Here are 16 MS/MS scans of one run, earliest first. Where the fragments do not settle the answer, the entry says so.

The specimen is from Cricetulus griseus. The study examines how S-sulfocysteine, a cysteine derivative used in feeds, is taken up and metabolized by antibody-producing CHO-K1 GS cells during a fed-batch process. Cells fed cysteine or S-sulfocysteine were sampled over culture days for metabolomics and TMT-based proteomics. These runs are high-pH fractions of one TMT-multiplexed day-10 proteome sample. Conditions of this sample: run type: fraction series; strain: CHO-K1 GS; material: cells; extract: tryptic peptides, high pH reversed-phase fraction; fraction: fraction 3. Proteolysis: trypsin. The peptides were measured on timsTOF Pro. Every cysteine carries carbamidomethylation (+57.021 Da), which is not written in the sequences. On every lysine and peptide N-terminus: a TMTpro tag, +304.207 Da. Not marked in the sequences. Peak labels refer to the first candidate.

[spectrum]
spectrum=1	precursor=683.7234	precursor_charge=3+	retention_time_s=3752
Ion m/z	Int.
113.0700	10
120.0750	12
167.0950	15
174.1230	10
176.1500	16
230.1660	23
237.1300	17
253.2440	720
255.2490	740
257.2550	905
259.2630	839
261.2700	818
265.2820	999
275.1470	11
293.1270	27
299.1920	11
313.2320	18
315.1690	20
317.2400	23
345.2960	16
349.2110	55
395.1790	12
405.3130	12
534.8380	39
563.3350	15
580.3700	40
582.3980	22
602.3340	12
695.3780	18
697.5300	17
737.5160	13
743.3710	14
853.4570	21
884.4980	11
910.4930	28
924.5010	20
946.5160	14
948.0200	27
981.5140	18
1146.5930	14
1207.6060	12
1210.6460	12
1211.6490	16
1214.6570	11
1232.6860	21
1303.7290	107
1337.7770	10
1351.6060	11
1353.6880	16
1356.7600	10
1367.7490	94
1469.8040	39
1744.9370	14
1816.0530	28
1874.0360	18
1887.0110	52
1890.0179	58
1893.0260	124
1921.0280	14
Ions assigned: 563.3350: b5 2+ | 580.3700: y2 | 695.3780: y3 | 737.5160: b1 | 853.4570: y5 | 924.5010: y6 | 981.5140: y7 | 1469.8040: b9
Top hit: KAMEGAGTDEK - 0.90

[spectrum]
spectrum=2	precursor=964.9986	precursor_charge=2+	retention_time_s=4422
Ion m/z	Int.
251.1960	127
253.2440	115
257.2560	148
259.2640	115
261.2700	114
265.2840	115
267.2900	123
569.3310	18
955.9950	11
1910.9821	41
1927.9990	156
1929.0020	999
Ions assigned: 569.3310: b2 | 955.9950: prec-H2O 2+ | 1929.0020: prec
Top hit: YTQSNSVCYAK - 0.60

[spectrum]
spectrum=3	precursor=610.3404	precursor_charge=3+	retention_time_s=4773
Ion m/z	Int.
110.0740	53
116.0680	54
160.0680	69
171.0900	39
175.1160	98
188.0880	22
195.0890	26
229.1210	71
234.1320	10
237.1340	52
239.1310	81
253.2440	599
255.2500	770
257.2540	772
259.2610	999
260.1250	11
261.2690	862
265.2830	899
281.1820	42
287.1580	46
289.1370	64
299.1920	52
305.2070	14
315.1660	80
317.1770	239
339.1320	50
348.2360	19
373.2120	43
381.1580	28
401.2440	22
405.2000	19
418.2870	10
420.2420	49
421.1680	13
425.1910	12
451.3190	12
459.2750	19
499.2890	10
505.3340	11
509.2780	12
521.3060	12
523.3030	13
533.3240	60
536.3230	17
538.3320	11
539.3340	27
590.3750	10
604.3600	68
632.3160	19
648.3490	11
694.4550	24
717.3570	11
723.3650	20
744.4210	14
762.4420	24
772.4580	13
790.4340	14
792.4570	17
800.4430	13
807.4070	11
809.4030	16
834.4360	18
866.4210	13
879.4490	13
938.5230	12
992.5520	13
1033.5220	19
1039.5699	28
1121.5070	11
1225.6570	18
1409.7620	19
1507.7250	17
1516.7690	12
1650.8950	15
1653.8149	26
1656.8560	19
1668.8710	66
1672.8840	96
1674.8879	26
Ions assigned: 175.1160: y1 | 420.2420: b1 | 505.3340: a2 | 533.3240: b2 | 604.3600: b3 | 694.4550: y3 | 762.4420: a4 | 790.4340: b4 | 792.4570: y4-NH3 | 938.5230: y5 | 1039.5699: y6 | 1225.6570: y7 | 1409.7620: y9
Top hit: DIAWTEDSKR - 0.90

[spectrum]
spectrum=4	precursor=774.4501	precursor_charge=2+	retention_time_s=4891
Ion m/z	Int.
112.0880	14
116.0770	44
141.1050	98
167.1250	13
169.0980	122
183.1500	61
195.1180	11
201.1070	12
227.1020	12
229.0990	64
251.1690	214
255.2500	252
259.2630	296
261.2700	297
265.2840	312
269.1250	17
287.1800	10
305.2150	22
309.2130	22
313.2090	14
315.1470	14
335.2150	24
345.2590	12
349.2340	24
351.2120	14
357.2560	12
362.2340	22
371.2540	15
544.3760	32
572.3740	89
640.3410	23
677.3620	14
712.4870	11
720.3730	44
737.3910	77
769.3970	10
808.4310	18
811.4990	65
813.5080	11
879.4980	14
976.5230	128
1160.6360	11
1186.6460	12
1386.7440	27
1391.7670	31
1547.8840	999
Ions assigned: 112.0880: R-NH3 immonium | 305.2150: intact tag | 362.2340: b1 | 544.3760: a3 | 572.3740: b3 | 640.3410: y6 | 720.3730: y7-NH3 | 737.3910: y7 | 808.4310: y8 | 811.4990: b6 | 976.5230: y10 | 1186.6460: y12 | 1547.8840: prec
Top hit: GPLPAAPPAAPER - 0.90

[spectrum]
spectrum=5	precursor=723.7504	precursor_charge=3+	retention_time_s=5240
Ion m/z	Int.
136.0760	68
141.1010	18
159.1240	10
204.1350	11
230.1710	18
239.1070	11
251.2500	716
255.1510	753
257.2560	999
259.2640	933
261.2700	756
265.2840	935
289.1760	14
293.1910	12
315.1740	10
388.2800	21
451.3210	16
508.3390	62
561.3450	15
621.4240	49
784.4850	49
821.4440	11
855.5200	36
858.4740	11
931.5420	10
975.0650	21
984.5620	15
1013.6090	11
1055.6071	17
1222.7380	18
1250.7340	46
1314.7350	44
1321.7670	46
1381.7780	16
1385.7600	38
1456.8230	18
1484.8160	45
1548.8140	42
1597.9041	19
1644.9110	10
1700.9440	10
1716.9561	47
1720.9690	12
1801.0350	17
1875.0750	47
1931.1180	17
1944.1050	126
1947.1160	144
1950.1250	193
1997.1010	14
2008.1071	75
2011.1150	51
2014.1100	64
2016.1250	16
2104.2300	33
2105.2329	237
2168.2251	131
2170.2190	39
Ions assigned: 136.0760: Y immonium | 451.3210: y1 | 508.3390: y2 | 621.4240: y3 | 784.4850: y4 | 855.5200: y5 | 984.5620: y6 | 1013.6090: b3 | 1055.6071: y7 | 1314.7350: b6 | 1385.7600: b7 | 1484.8160: b8-CH4SO | 1548.8140: b8 | 1597.9041: b9-CH4SO | 1644.9110: b9-NH3 | 1700.9440: b10-H2O
Top hit: M[+15.9949]KETAEAYLGK - 0.90

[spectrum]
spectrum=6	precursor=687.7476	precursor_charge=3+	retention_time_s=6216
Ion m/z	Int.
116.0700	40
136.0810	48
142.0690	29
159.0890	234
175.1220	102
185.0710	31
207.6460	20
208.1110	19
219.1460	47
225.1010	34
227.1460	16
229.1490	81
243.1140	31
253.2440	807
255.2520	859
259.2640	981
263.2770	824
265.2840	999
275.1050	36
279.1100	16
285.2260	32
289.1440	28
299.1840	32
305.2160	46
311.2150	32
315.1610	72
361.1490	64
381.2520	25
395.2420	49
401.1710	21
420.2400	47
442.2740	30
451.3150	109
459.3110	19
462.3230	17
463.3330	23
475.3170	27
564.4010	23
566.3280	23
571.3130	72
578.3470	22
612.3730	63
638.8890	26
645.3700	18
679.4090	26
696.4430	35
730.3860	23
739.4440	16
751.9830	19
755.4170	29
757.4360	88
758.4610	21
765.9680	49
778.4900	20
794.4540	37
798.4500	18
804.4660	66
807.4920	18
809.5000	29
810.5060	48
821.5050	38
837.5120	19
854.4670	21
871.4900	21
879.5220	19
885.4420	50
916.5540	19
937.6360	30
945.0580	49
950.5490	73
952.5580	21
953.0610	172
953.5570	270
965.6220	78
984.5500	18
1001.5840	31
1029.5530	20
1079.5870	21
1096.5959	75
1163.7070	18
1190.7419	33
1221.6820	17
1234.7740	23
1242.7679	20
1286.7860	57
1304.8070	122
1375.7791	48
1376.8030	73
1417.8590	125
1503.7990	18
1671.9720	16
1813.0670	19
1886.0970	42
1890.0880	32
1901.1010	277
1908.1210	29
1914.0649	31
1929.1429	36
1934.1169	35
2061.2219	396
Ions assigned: 175.1220: y1 | 305.2160: intact tag | 401.1710: y3-NH3 | 420.2400: b1 | 739.4440: y6-H2O | 765.9680: b8 2+ | 821.5050: y11 2+ | 854.4670: y7-NH3 | 871.4900: y7 | 937.6360: a3 | 965.6220: b3 | 1079.5870: y9-NH3 | 1096.5959: y9 | 1190.7419: b5 | 1286.7860: b6-H2O | 1304.8070: b6 | 1417.8590: b7 | 2061.2219: prec
Top hit: DLKPQNLLINER - 0.90

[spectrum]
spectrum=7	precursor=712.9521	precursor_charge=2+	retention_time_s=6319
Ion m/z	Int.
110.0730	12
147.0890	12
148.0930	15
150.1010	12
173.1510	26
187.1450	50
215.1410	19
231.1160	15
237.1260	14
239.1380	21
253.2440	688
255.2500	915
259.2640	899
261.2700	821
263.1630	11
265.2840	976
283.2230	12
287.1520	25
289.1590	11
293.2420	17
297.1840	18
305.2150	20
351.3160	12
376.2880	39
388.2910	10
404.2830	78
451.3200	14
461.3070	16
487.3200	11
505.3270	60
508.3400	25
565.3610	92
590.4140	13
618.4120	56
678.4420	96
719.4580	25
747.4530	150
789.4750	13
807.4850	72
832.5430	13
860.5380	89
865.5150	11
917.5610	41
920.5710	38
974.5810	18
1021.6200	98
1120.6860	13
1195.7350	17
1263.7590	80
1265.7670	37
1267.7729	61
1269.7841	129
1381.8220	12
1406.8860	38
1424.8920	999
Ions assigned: 305.2150: intact tag | 376.2880: a1 | 404.2830: b1 | 451.3200: y1 | 487.3200: b2-H2O | 505.3270: b2 | 508.3400: y2 | 565.3610: y3 | 590.4140: a3 | 618.4120: b3 | 678.4420: y4 | 719.4580: a4 | 747.4530: b4 | 789.4750: y5-H2O | 807.4850: y5 | 832.5430: a5 | 860.5380: b5 | 917.5610: b6 | 920.5710: y6 | 974.5810: b7 | 1021.6200: y7 | 1424.8920: prec
Top hit: VTLELGGK - 0.90

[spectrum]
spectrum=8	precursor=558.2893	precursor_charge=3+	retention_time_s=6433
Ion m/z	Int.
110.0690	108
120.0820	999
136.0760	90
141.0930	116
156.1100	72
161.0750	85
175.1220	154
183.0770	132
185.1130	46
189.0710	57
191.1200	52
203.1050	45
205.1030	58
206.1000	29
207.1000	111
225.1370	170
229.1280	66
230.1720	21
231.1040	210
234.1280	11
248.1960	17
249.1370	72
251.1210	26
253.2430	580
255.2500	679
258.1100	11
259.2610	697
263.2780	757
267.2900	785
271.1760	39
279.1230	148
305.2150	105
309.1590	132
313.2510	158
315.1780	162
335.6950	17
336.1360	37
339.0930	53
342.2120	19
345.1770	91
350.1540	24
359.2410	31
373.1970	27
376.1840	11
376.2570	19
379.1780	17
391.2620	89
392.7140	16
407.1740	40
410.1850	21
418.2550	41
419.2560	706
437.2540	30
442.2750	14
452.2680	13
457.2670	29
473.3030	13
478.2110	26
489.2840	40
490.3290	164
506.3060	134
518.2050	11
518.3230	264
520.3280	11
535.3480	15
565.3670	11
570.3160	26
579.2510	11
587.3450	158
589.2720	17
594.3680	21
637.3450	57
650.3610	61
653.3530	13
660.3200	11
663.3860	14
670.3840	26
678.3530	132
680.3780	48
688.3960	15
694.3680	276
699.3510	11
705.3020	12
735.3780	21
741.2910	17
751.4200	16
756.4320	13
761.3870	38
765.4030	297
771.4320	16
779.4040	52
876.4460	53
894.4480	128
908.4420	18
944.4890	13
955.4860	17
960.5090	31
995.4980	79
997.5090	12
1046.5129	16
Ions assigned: 120.0820: F immonium | 258.1100: internal EAG | 271.1760: y2-NH3 | 305.2150: intact tag | 336.1360: internal GMF | 342.2120: y3-NH3 | 350.1540: internal MFA | 359.2410: y3 | 391.2620: a1 | 407.1740: internal AGMF | 419.2560: b1 | 489.2840: y4-NH3 | 490.3290: a2 | 506.3060: y4 | 518.3230: b2 | 637.3450: y5 | 650.3610: a3 | 678.3530: b3 | 694.3680: y6 | 761.3870: b4-H2O | 765.4030: y7 | 779.4040: b4 | 876.4460: y8-H2O | 894.4480: y8 | 908.4420: b5 | 995.4980: y9
Top hit: NVCTEAGMFAIR - 0.99

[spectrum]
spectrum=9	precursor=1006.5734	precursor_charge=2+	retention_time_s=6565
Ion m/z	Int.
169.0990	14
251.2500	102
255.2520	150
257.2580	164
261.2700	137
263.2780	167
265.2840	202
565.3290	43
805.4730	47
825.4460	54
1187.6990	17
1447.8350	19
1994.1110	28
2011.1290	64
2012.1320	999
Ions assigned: 565.3290: b2 | 805.4730: y4 | 825.4460: b4 | 1187.6990: y8 | 2012.1320: prec
Top hit: PYPYPALTPEQK - 0.90

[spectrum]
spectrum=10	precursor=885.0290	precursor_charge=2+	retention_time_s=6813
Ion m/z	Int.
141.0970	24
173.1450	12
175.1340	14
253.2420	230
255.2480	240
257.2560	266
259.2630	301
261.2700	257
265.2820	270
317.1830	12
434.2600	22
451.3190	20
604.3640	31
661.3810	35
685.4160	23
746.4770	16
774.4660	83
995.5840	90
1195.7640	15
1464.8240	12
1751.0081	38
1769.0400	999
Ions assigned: 434.2600: b1 | 451.3190: y1 | 604.3640: b3 | 661.3810: b4 | 685.4160: y3 | 746.4770: a5 | 774.4660: b5 | 995.5840: y7 | 1769.0400: prec
Top hit: EAVGIPAAASFK - 0.90

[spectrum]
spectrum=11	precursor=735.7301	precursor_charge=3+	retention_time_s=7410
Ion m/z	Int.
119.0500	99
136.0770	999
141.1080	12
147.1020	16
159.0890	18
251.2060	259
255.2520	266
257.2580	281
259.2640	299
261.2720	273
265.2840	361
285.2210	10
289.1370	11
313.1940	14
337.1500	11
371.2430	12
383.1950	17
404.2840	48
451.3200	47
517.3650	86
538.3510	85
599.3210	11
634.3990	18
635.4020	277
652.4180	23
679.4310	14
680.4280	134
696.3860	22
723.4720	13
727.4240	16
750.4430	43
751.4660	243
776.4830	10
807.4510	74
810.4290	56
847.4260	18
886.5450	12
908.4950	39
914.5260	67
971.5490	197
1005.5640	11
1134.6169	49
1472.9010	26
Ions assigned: 136.0770: Y immonium | 404.2840: b1 | 451.3200: y1 | 517.3650: b2 | 538.3510: y2 | 635.4020: y3 | 680.4280: b3 | 723.4720: a4 | 751.4660: b4 | 807.4510: y5 | 908.4950: y6 | 914.5260: b5 | 971.5490: b6 | 1134.6169: b7
Top hit: VLYAYGYYTGDPSK - 0.99

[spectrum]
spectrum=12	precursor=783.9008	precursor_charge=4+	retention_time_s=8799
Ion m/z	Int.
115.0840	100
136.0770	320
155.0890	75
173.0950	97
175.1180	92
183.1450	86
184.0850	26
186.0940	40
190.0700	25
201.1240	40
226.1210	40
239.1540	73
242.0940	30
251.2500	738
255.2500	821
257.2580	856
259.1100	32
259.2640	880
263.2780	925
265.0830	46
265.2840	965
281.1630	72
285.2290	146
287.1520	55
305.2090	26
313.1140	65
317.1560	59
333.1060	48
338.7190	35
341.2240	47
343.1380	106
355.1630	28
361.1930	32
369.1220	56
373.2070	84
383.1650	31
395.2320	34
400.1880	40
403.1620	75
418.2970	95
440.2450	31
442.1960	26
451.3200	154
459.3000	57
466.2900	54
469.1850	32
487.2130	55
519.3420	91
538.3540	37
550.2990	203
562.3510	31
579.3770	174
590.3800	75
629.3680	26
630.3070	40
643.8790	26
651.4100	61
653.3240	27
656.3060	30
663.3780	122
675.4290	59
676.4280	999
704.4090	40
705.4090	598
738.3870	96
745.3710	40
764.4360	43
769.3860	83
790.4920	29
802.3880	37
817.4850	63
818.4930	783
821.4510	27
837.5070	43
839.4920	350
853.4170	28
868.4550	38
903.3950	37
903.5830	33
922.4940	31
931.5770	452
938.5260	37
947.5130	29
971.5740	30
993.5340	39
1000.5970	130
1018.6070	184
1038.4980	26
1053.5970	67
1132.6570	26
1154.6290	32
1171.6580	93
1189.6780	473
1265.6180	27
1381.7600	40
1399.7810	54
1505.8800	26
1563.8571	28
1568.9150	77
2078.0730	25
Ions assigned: 175.1180: y1 | 550.2990: b2 | 630.3070: y5-H2O | 663.3780: b3 | 738.3870: y7-CH4SO | 745.3710: y6 | 764.4360: b4 | 802.3880: y7 | 821.4510: b5 | 853.4170: y8-CH4SO | 922.4940: b6 | 993.5340: b7 | 1038.4980: y10-CH4SO
Top hit: NMITGTAPLDGCILVVAANDGPM[+15.9949]PQTR - 0.90

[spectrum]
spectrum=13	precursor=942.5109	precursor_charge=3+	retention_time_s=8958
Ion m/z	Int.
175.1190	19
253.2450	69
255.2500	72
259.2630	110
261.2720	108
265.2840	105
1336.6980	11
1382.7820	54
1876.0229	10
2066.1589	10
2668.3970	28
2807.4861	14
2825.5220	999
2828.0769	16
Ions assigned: 175.1190: y1 | 1382.7820: b7 | 1876.0229: y14 | 2066.1589: b14 | 2825.5220: prec
Top hit: GDCTVLKPTLMAAVPEIMDR - 0.60

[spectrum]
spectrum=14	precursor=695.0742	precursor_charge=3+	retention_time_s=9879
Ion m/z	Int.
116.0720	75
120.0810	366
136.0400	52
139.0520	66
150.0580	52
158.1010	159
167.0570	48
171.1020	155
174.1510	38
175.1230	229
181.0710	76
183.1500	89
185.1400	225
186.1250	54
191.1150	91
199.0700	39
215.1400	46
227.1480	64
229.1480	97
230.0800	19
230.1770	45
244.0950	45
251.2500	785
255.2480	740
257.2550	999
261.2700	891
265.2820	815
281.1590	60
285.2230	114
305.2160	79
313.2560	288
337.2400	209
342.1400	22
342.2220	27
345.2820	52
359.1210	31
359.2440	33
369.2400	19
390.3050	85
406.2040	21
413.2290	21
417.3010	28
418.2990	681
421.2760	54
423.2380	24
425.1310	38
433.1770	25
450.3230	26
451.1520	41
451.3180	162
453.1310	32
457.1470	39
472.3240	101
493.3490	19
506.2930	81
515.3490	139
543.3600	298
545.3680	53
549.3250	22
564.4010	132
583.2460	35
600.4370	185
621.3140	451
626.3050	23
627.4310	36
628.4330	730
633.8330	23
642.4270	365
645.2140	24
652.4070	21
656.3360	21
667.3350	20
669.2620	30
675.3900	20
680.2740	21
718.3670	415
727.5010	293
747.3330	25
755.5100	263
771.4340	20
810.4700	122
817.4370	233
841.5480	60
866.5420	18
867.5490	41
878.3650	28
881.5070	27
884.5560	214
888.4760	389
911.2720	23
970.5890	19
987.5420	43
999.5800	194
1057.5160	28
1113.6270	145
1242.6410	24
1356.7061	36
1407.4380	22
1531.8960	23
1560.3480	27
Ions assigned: 305.2160: intact tag | 359.1210: internal END | 359.2440: y3 | 390.3050: a1 | 418.2990: b1 | 472.3240: y4 | 515.3490: b2 | 543.3600: y5 | 600.4370: a3 | 628.4330: b3 | 642.4270: y6 | 667.3350: internal PIVNEN | 727.5010: b4 | 755.5100: y7 | 841.5480: b5 | 866.5420: y8-H2O | 884.5560: y8 | 970.5890: b6 | 999.5800: y9 | 1113.6270: y10 | 1356.7061: y12
Top hit: LPIVNENDELVAIIAR - 0.99
Another precursor seems to contribute: SNDPVAVAFADMLK (3+, m/z 696.05): 451.3180: y1 | 564.4010: y2 | 621.3140: b3 | 718.3670: b4 | 810.4700: y4 | 817.4370: b5 | 881.5070: y5 | 888.4760: b6 | 987.5420: b7

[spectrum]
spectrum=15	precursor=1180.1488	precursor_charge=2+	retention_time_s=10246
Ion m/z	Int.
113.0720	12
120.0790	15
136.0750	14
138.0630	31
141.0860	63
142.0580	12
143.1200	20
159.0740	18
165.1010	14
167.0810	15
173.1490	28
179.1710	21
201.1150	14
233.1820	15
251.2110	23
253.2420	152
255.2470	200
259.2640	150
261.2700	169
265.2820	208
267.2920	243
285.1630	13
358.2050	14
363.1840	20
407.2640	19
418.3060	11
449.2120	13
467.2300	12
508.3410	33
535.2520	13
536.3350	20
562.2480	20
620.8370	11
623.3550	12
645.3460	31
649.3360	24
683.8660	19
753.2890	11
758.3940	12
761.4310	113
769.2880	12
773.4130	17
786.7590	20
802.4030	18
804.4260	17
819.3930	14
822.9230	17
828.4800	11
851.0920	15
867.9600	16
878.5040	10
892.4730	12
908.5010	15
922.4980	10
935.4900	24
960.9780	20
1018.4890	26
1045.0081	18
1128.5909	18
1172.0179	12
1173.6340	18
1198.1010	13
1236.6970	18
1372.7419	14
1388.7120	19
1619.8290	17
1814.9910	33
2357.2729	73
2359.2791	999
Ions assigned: 120.0790: F immonium | 136.0750: Y immonium | 418.3060: b1 | 508.3410: y2 | 761.4310: b4 | 908.5010: b5 | 2359.2791: prec
Top hit: LDLDFPNLPYLMDGK - 0.90

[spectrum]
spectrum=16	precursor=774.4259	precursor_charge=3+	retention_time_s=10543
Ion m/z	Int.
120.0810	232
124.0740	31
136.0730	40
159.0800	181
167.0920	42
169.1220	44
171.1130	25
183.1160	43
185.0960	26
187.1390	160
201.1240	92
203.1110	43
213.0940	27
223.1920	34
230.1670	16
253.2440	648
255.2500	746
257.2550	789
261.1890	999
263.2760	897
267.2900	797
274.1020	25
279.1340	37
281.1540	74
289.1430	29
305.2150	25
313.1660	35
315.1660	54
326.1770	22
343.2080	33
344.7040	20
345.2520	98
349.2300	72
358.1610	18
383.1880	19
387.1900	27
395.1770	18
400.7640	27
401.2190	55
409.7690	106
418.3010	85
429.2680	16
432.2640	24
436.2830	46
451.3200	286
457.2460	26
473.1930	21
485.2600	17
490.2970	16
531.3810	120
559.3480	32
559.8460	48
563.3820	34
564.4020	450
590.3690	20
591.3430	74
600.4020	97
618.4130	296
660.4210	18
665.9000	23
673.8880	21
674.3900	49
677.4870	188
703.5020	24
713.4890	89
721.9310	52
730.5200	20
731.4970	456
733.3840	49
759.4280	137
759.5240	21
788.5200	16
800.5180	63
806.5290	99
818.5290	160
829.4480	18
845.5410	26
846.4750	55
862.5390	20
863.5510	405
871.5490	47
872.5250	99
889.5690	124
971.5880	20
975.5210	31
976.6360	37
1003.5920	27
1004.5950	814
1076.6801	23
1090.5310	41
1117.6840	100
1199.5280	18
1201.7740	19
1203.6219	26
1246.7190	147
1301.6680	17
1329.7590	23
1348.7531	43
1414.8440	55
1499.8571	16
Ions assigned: 120.0810: F immonium | 305.2150: intact tag | 432.2640: y4 | 490.2970: b2 | 591.3430: b3 | 733.3840: y7 | 759.4280: b5 | 829.4480: y8-NH3 | 846.4750: y8 | 872.5250: b6 | 971.5880: b7 | 975.5210: y9 | 1090.5310: y10 | 1203.6219: y11 | 1329.7590: b10-NH3
Top hit: ANTPALVFLDEIDSVLGSR - 0.90
Another precursor seems to contribute: ILSISADIETIGEILK (3+, m/z 775.14): 451.3200: y1 | 531.3810: b2 | 564.4020: y2 | 618.4130: b3 | 677.4870: y3 | 731.4970: b4 | 806.5290: y4 | 818.5290: b5 | 863.5510: y5 | 889.5690: b6 | 976.6360: y6 | 1004.5950: b7 | 1117.6840: b8 | 1246.7190: b9